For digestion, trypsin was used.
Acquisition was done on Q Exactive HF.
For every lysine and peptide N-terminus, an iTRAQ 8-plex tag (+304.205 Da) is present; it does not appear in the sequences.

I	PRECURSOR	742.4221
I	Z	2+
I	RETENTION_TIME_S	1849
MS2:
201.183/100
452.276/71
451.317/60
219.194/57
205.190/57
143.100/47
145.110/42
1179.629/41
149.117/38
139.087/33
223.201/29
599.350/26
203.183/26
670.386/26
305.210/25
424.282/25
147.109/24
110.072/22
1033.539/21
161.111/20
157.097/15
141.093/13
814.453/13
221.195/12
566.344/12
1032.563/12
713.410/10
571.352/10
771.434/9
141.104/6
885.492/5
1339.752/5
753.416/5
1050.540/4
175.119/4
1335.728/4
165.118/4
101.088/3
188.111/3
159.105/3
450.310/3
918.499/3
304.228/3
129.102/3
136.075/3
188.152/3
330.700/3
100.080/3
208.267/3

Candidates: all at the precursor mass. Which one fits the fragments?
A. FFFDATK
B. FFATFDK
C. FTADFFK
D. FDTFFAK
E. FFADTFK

Candidate B.

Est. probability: 0.99
Ion assignments:
m/z 305.210: tag ion
m/z 424.282: a1
m/z 451.317: y1
m/z 452.276: b1
m/z 566.344: y2
m/z 571.352: a2
m/z 599.350: b2
m/z 670.386: b3
m/z 713.410: y3
m/z 753.416: b4-H2O
m/z 771.434: b4
m/z 814.453: y4
m/z 885.492: y5
m/z 918.499: b5
m/z 1032.563: y6
m/z 1033.539: b6